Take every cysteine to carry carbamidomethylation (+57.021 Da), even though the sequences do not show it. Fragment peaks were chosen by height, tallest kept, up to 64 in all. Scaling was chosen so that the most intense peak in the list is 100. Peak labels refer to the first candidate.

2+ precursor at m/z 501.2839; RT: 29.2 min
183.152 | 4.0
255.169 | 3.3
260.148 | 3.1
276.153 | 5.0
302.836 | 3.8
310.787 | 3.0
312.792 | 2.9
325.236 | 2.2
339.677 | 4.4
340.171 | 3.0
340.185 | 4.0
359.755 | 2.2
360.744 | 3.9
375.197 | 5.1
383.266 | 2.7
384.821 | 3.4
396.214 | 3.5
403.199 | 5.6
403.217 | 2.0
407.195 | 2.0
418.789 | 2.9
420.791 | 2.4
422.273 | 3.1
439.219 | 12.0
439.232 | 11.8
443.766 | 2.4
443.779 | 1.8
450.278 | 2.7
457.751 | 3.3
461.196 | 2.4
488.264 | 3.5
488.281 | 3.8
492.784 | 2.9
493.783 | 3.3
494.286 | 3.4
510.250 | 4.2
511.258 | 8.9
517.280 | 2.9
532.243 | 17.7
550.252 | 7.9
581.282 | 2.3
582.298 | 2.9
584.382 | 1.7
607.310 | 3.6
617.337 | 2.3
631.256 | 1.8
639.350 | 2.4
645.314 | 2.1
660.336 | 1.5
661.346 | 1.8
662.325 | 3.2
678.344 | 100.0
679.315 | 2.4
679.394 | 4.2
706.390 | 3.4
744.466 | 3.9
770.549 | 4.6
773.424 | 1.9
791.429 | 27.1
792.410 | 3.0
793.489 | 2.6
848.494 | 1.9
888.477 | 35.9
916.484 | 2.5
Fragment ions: 276.153 is y2 +EK, 439.219 is y3 +Y, 510.250 is y4 +A, 581.282 is y5 +A, 678.344 is y6 +P, 339.677 is y6++, 791.429 is y7 +L, 396.214 is y7++, 888.477 is y8 +P, 660.336 is y6-H2O, 773.424 is y7-H2O, 183.152 is a2
Possible sequences:
- LPLPAAYEK [secure]
Error: -6.1 ppm
Share of listed intensity explained: 52%
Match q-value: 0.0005
From protein: Probable cytosol aminopeptidase (pepA, Q9A7M9)
Taxon: Caulobacter vibrioides
Order taken from the database: E8-K9

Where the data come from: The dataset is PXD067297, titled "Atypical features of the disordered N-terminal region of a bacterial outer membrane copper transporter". This sample is of Caulobacter vibrioides NA1000 origin. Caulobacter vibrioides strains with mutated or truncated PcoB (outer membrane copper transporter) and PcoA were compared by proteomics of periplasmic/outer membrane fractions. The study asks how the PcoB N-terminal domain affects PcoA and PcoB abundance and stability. Sample details: strain: NA1000; medium: PYE. The peptides result from digestion with trypsin. Spectra were acquired on timsTOF Pro.